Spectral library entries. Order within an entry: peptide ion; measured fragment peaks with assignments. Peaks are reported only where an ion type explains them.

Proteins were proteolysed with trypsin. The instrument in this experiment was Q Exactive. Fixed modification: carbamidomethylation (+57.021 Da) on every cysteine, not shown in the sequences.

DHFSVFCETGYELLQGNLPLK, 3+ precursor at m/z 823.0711
<pre>
(120.081; 19) (imm(F)),
(136.076; 76) (imm(Y)),
(147.113; 22) (y1),
(172.072; 10) (int GN),
(183.149; 20) (int LP-CO),
(211.144; 18) (int LP),
(253.093; 32) (b2),
(260.197; 10) (y2),
(357.250; 100) (y3),
(391.128; 11) (int CET),
(400.163; 25) (b3),
(469.185; 15) (b4-H2O),
(470.335; 17) (y4),
(487.193; 11) (b4),
(568.253; 31) (b5-H2O),
(581.736; 11) (b10-H2O 2+),
(586.262; 28) (b5),
(641.399; 38) (y6),
(715.322; 10) (b6-H2O),
(733.332; 29) (b6),
(752.434; 35) (y7-NH3),
(769.456; 25) (y7),
(882.547; 24) (y8),
(995.619; 10) (y9),
(1022.403; 10) (b8),
(1162.465; 13) (b10-H2O),
(1180.473; 26) (b10),
(1472.579; 21) (b12)
</pre>
Match probability: 0.99

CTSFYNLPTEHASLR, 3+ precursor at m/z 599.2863
<pre>
(110.071; 12) (imm(H)),
(120.081; 31) (imm(F)),
(133.043; 20) (a1),
(136.076; 40) (imm(Y)),
(175.119; 20) (y1),
(199.108; 5) (int PT),
(201.123; 5) (int SL),
(207.113; 18) (int SF-CO),
(234.090; 25) (a2),
(235.107; 7) (int SF),
(244.074; 7) (b2-H2O),
(262.086; 19) (b2),
(278.113; 27) (int YN),
(331.107; 12) (b3-H2O),
(375.235; 11) (y3),
(446.273; 17) (y4),
(455.741; 38) (y8 2+),
(512.283; 11) (y9 2+),
(583.331; 13) (y5),
(712.371; 12) (y6),
(813.420; 24) (y7),
(892.463; 7) (y8-H2O),
(910.474; 100) (y8),
(1023.559; 14) (y9),
(1137.596; 12) (y10)
</pre>
Match probability: 0.99

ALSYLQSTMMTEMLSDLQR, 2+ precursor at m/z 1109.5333
<pre>
(136.076; 67) (imm(Y)),
(157.134; 27) (a2),
(175.119; 39) (y1),
(185.129; 40) (b2),
(223.108; 39) (int SY-CO),
(251.103; 49) (int SY),
(254.150; 71) (b3-H2O),
(272.161; 57) (b3),
(303.179; 24) (y2),
(364.187; 43) (int LSY),
(407.231; 33) (a4),
(416.263; 100) (y3),
(417.214; 44) (b4-H2O),
(435.224; 34) (b4),
(548.309; 21) (b5),
(618.323; 51) (y5),
(731.408; 33) (y6),
(862.445; 40) (y7),
(991.490; 49) (y8),
(1092.537; 66) (y9),
(1223.576; 76) (y10),
(1354.617; 57) (y11),
(1455.660; 54) (y12),
(1542.699; 93) (y13),
(1653.733; 33) (y14-NH3),
(1670.756; 41) (y14),
(1783.848; 31) (y15)
</pre>
Match probability: 0.99